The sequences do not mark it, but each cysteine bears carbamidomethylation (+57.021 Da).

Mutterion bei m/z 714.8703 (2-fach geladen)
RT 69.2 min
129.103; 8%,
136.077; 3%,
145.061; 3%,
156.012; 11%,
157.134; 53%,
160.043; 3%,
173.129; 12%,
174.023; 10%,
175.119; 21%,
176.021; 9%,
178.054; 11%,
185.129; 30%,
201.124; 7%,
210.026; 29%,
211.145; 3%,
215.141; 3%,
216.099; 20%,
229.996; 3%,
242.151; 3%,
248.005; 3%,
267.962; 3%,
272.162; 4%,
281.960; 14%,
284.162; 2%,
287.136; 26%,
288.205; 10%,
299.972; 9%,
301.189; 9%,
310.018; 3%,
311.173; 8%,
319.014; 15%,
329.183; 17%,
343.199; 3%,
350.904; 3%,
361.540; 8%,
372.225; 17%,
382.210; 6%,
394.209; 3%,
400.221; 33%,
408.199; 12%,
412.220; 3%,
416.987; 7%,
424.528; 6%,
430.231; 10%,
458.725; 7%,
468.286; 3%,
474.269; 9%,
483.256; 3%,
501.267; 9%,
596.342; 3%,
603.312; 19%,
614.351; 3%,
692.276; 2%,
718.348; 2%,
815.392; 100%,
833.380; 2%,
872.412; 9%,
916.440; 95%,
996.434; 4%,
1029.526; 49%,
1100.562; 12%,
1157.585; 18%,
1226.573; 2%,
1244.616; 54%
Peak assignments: 175.119 [y1]; 288.205 [y2]; 474.269 [y4]; 603.312 [y5]; 815.392 [y7]; 408.199 [y7^2+]; 916.440 [y8]; 458.725 [y8^2+]; 1029.526 [y9]; 1100.562 [y10]; 1157.585 [y11]; 1244.616 [y12]; 185.129 [b2]; 272.162 [b3]; 329.183 [b4]; 400.221 [b5]; 614.351 [b7]; 311.173 [b4-H2O]; 382.210 [b5-H2O]; 596.342 [b7-H2O]; 157.134 [a2]; 301.189 [a4]; 372.225 [a5]; 145.061 [int SG]; 173.129 [int IS-CO]; 201.124 [int IS]; 215.141 [int IT]; 216.099 [int SGA]; 242.151 [int GAI]; 343.199 [int GAIT]
Sequences that fit:
  AISGAITPDEGEIR | 99%
Chemical formula: C60H101N17O23
Calculated mass: 1427.7256 Da
Error: +0.3 ppm
Matched intensity: 73%
Bond coverage: 10 of 13
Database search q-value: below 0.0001
Residues the ladder does not order: A1-I2, P8-D9, G11-E12

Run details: The proteins underwent trypsin digestion. Instrument: Q Exactive.